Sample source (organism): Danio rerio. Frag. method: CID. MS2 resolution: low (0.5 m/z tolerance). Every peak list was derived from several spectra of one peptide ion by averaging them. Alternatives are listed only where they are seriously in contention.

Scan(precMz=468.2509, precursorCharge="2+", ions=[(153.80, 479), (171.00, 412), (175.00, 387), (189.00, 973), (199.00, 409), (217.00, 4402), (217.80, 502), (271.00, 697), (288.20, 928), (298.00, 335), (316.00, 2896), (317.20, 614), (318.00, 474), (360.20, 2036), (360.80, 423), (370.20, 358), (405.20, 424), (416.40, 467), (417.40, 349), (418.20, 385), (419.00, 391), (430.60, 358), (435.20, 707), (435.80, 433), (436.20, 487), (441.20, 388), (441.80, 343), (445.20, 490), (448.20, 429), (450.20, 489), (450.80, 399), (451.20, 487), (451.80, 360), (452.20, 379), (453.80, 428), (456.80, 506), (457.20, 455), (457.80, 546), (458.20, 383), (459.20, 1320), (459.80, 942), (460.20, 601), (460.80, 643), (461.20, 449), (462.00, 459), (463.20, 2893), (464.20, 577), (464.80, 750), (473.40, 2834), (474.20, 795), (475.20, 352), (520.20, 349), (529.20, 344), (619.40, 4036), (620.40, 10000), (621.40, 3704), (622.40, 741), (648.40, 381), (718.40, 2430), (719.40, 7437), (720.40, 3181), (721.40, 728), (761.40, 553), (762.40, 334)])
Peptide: SEVFGQLR
Chance of being right: 0.99
Modifications: none
Cleavages seen: 6 of 7
Residues the ladder does not order: S1-E2
Fragment annotation: 175.00 y1, 189.00 a2, 199.00 b2-18, 217.00 b2, 288.20 y2 or a3, 316.00 b3, 360.20 y6^2, 445.20 b4-18, 459.20 prec-18^2, 463.20 b4, 464.20 b4 13C, 473.40 y4, 474.20 y4 13C, 520.20 b5, 620.40 y5, 621.40 y5 13C, 648.40 b6, 719.40 y6, 720.40 y6 13C, 761.40 b7, 762.40 b7 13C